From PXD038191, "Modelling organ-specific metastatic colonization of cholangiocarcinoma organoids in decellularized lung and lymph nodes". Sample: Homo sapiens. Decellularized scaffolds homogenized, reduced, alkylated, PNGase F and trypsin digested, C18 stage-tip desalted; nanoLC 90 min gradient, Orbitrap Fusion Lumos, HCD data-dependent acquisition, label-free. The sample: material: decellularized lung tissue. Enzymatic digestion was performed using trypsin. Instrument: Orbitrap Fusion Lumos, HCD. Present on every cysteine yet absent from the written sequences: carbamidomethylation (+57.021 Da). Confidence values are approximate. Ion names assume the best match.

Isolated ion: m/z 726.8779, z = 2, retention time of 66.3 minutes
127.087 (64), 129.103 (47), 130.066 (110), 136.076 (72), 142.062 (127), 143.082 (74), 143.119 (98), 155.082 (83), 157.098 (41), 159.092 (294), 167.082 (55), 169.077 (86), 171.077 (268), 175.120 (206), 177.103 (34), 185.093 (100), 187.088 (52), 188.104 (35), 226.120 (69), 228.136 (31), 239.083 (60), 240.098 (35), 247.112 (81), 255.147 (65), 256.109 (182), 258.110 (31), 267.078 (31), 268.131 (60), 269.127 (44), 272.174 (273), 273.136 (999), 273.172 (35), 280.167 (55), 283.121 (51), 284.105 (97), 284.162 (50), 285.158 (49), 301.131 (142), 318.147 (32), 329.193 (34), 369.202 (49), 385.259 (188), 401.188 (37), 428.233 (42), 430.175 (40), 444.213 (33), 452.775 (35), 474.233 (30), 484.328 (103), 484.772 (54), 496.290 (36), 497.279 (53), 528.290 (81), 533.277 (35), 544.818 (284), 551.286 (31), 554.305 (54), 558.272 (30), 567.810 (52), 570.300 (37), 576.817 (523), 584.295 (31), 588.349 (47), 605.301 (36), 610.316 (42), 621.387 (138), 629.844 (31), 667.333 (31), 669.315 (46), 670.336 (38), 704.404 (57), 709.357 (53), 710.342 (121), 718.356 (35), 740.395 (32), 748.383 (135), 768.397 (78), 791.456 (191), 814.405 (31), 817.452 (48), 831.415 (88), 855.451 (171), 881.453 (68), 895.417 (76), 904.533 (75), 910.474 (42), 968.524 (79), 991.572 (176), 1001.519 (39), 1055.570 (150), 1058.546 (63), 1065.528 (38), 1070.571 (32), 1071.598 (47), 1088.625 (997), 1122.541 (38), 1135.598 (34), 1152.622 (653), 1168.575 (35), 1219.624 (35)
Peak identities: 273.136 a2 | 1088.625 y10-CH4SO | 1152.622 y10 | 576.817 y10++ | 159.092 immonium W | 544.818 y10-CH4SO++ | 272.174 y2 | 175.120 y1 | 791.456 y7-CH4SO | 385.259 y3 | 991.572 y9-CH4SO | 855.451 y7 | 1055.570 y9 | 301.131 b2 | 621.387 y5 | 484.328 y4 | 185.093 PS internal | 284.105 b2-NH3 | 528.290 y9++ | 255.147 y2-NH3 | 167.082 PS-H2O internal | 484.772 y8++ | 567.810 y10-H2O++ | 283.121 b2-H2O | 428.233 y7++ | 157.098 PS-CO internal | 496.290 y9-CH4SO++ | 718.356 precursor-NH3++ | 452.775 y8-CH4SO++ | 1135.598 y10-NH3
Candidate sequences:
1. NWPSLSM[Oxidation]HVLPR, 0.99
Molecular formula: C65H101N19O17S
Calculated mass: 1451.7344 Da
Precursor error: +4.7 ppm
Backbone bonds with an ion: 9 of 11
From protein: Laminin subunit alpha-5 (LAMA5, O15230)
Protein's organism: Homo sapiens
Order not shown by the fragments: N1-W2, S6-M7